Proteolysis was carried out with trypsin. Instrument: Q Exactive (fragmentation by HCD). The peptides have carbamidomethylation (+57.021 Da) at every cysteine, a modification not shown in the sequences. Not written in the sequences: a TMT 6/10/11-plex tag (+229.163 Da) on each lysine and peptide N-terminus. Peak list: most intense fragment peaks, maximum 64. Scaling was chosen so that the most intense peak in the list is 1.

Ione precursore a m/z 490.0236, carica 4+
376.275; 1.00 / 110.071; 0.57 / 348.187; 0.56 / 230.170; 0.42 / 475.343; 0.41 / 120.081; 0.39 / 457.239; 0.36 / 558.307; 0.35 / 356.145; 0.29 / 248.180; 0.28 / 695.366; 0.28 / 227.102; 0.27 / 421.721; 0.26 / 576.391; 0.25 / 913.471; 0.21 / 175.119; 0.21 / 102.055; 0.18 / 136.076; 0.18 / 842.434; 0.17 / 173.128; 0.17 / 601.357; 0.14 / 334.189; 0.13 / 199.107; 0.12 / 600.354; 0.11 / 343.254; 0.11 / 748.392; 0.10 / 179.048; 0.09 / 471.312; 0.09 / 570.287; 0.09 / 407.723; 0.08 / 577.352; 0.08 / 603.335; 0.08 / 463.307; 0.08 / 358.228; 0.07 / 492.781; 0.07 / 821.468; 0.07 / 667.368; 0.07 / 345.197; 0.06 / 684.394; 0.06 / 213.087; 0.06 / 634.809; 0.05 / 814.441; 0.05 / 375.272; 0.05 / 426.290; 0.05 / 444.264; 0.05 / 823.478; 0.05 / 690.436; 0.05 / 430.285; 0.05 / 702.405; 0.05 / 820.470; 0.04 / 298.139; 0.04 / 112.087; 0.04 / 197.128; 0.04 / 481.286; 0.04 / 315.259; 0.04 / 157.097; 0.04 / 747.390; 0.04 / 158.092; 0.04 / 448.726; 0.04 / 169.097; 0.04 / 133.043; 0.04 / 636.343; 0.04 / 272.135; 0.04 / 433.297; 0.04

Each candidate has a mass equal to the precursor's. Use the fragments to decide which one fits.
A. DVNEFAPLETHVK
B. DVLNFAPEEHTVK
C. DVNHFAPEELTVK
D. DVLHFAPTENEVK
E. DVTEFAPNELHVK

C fits best. Tally of matched b and y ions: 5 for A, 5 for B, 14 for C, 4 for D and 4 for E.

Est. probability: 99%
Annotation:
102.055	Imm-E
110.071	Imm-H
120.081	Imm-F
169.097	int. AP
199.107	int. PE-CO
227.102	int. PE
230.170	cleaved tag
298.139	int. APE
345.197	b1
348.187	b4²⁺
356.145	int. PEE
376.275	y1
421.721	b5²⁺
444.264	b2
448.726	b6-NH3²⁺
457.239	b6²⁺
475.343	y2
558.307	b3
570.287	b8²⁺
576.391	y3
634.809	b9²⁺
667.368	a4
695.366	b4
814.441	a5
842.434	b5
913.471	b6